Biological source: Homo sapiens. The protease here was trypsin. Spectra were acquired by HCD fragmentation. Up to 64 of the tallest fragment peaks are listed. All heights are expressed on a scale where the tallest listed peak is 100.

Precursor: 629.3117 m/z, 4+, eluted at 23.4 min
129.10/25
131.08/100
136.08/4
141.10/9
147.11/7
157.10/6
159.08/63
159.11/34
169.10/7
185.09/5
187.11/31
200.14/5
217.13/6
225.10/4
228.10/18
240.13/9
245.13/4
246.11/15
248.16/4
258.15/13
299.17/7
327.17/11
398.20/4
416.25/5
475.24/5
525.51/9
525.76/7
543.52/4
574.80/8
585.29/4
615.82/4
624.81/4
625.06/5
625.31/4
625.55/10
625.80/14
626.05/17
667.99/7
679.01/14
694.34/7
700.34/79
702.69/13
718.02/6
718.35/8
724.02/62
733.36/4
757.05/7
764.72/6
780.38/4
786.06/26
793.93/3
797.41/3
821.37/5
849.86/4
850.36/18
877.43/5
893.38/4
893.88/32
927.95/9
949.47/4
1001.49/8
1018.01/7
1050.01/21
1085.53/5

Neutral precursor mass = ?
A neutral mass of 2513.218 Da follows from (m/z − 1.00728) × 4.

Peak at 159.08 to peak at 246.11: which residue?
The gap is 87.03, which matches serine (S), residue mass 87.03.

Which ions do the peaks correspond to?
147.11: y1 +K, 248.16: y2 +T, 416.25: y4 +PA, 821.37: y7 +EEM[Oxidation], 949.47: y8 +K, 475.24: y8++, 574.80: y10++ +AK, 733.36: y13++ +TSE, 797.41: y14++ +K, 877.43: y15++ +C[Carbamidomethyl], 585.29: y15+++, 927.95: y16++ +T, 1001.49: y17++ +F, 667.99: y17+++, 1085.53: y19++ +AP, 724.02: y19+++, 757.05: y20+++ +V, 786.06: y21+++ +S, 159.08: b2 +SA, 246.11: b3 +S, 129.10: y1-H2O, 228.10: b3-H2O, 327.17: b4-H2O, 398.20: b5-H2O, 131.08: a2, 624.81: p-H2O++++, 625.06: p-NH3++++, 141.10: internal AP-CO, 159.11: internal SV-CO, 169.10: internal AP, 187.11: internal SV, 200.14: internal AK, 217.13: internal PF-CO, 240.13: internal KE-H2O, 245.13: internal PF, 258.15: internal KE, 625.31: p-NH3++++ isotope

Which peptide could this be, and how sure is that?
SASVAPFTC[Carbamidomethyl]KTSEAKKEEM[Oxidation]PATK (99%)

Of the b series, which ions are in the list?
b2 and b3.

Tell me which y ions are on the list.
y1, y2, y4, y7, y8, y10, y13, y14, y15, y16, y17, y19, y20 and y21.